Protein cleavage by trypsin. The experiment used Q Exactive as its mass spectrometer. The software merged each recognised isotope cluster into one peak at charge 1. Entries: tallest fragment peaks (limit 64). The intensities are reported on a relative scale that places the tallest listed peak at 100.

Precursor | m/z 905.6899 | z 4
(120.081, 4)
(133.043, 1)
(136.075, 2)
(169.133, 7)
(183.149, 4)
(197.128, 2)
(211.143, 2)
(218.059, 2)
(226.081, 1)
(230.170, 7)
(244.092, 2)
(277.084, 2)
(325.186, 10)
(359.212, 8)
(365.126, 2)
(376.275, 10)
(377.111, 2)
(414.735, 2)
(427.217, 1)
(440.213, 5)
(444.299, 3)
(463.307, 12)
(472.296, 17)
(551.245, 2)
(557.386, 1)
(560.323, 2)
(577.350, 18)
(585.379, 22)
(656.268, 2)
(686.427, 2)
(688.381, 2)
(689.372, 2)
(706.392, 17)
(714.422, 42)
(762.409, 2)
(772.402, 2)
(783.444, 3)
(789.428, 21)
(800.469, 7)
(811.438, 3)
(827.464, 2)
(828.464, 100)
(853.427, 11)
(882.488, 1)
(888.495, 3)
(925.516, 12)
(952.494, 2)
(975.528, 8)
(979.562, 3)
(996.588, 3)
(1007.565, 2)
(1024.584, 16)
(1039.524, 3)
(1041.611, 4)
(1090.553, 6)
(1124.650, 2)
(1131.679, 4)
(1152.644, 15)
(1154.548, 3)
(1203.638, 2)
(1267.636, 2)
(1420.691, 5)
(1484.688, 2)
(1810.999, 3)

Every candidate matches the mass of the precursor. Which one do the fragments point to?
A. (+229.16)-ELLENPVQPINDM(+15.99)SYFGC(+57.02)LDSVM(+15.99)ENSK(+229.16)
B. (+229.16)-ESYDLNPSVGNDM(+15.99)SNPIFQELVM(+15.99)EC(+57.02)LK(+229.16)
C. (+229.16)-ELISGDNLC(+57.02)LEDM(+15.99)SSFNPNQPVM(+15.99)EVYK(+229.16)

Result: A, (+229.16)-ELLENPVQPINDM(+15.99)SYFGC(+57.02)LDSVM(+15.99)ENSK(+229.16). For the b and y ions, the match counts are 19 for A, 2 for B and 4 for C.

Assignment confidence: confident, 99%
Identified fragments: [(376.275, "y1"), (463.307, "y2"), (577.350, "y3"), (706.392, "y4"), (853.427, "y5"), (427.217, "y5(2+)"), (952.494, "y6"), (1039.524, "y7"), (1154.548, "y8"), (1267.636, "y9"), (1484.688, "y11"), (359.212, "b1"), (472.296, "b2"), (585.379, "b3"), (714.422, "b4"), (828.464, "b5"), (925.516, "b6"), (1024.584, "b7"), (1152.644, "b8"), (560.323, "y3-NH3"), (688.381, "y4-H2O"), (789.428, "y5-CH4SO"), (888.495, "y6-CH4SO"), (975.528, "y7-CH4SO"), (1090.553, "y8-CH4SO"), (1203.638, "y9-CH4SO"), (1420.691, "y11-CH4SO"), (811.438, "b5-NH3"), (1007.565, "b7-NH3"), (444.299, "a2"), (557.386, "a3"), (686.427, "a4"), (800.469, "a5"), (996.588, "a7"), (1124.650, "a8"), (169.133, "int PV-CO"), (183.149, "int PI-CO"), (197.128, "int PV"), (211.143, "int PI"), (218.059, "int GC(+57.02)"), (226.081, "int EN-H2O"), (244.092, "int EN"), (277.084, "int M(+15.99)E"), (325.186, "int PVQ"), (365.126, "int FGC(+57.02)"), (377.111, "int NDM(+15.99)"), (440.213, "int ENPV"), (120.081, "F immonium"), (133.043, "C(cam) immonium"), (136.075, "Y immonium"), (230.170, "intact tag")]